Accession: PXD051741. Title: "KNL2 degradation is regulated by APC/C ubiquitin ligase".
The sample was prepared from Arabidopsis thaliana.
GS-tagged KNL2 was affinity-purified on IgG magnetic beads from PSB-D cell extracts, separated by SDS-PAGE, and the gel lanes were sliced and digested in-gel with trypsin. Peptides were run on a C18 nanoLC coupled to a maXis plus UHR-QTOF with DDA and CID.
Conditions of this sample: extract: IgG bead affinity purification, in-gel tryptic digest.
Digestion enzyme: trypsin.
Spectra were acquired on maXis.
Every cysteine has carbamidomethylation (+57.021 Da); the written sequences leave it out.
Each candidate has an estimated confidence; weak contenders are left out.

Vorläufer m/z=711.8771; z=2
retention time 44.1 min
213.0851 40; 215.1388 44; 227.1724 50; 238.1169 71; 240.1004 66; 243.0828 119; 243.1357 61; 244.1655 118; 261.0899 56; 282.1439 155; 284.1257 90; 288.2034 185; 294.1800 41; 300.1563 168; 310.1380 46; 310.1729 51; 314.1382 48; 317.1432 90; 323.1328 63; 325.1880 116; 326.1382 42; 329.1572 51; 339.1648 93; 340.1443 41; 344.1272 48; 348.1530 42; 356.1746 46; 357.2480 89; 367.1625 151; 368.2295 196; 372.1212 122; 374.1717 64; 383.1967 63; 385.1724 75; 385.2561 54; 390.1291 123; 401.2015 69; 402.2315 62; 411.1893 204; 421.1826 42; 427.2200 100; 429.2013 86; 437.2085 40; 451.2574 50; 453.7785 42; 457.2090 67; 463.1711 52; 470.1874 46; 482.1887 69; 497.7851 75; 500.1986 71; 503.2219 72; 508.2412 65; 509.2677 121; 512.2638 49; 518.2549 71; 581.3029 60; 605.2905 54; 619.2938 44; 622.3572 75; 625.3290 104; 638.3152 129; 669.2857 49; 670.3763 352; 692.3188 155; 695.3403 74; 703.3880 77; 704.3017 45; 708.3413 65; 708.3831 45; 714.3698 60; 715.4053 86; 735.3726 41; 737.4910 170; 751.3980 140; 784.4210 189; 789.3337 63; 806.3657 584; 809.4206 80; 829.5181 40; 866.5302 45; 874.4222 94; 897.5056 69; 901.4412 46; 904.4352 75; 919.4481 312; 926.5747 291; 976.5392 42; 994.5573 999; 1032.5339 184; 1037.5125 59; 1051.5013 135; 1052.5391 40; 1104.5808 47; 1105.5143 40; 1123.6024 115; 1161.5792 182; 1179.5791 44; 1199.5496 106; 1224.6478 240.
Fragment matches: y2 244.17, b3-H2O 282.14, b3 300.16, int. PLN 325.19, y3 357.25, a4 401.20, b4-H2O 411.19, int. PSEL 427.22, b4 429.20, y9^2+ 497.79, b5-H2O 508.24, int. PLNPSE 638.32, y6 670.38, b7-H2O 735.37, y7 784.42, y8 897.51, b9-H2O 919.45, y9-H2O 976.54, y9 994.56, y10 1123.60, b11-H2O 1161.58, b11 1179.58, y11 1224.65
Candidate peptides:
1) (+26)-TATEPLNPSELPK [likely]